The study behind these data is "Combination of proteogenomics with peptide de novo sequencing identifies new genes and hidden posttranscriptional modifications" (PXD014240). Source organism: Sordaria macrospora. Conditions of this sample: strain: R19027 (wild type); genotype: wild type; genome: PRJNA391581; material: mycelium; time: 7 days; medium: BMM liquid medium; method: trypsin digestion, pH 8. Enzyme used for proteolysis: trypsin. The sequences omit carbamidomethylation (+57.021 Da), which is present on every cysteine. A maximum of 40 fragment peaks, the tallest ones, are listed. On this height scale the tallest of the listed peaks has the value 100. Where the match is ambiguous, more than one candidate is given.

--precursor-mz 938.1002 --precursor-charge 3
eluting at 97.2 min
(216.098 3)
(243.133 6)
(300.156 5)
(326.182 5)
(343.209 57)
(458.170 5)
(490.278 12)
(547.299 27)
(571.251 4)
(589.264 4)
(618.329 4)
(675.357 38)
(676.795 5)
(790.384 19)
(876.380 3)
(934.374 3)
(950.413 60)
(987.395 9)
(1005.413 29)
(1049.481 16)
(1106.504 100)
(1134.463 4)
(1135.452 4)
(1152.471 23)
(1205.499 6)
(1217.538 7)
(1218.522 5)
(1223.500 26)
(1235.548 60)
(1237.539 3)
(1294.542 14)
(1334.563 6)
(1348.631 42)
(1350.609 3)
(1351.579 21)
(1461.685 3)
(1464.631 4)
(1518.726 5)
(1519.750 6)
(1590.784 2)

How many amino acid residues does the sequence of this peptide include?
It contains 27 residues.

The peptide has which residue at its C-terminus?
It is arginine (R).

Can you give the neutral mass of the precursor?
2811.279 Da, the result of (m/z minus 1.00728) times 3.

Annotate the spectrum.
1106.504 -> y11, 1235.548 -> y12, 950.413 -> y9, 343.209 -> y3, 1348.631 -> y13, 675.357 -> y7, 1005.413 -> b9, 547.299 -> y5, 1152.471 -> b10, 1351.579 -> b13, 790.384 -> y8, 1049.481 -> y10, 1294.542 -> b12, 490.278 -> y4, 987.395 -> b9-18, 1217.538 -> y12-18, 243.133 -> int IE, 1205.499 -> b11-18, 1518.726 -> y15, 1218.522 -> y12-17, 300.156 -> int IEG, 326.182 -> y3-17, 458.170 -> b4-18, 571.251 -> b5-18, 589.264 -> b5, 618.329 -> y6, 1135.452 -> b10-17, 1134.463 -> b10-18, 216.098 -> int SQ, 934.374 -> b8

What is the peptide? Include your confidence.
EMSQLNCAAFAAGIIEGVCDGAGFPAR - 99%

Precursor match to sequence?
With a calculated m/z of 938.0999, the error comes to +0.3 ppm.

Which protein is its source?
Trafficking protein particle complex subunit (SMACR_07971, A0A8S8ZRA3), residues 158 to 184.

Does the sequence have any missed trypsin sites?
Missed cleavages: none.

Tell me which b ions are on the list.
b5, b8, b9, b10, b12 and b13.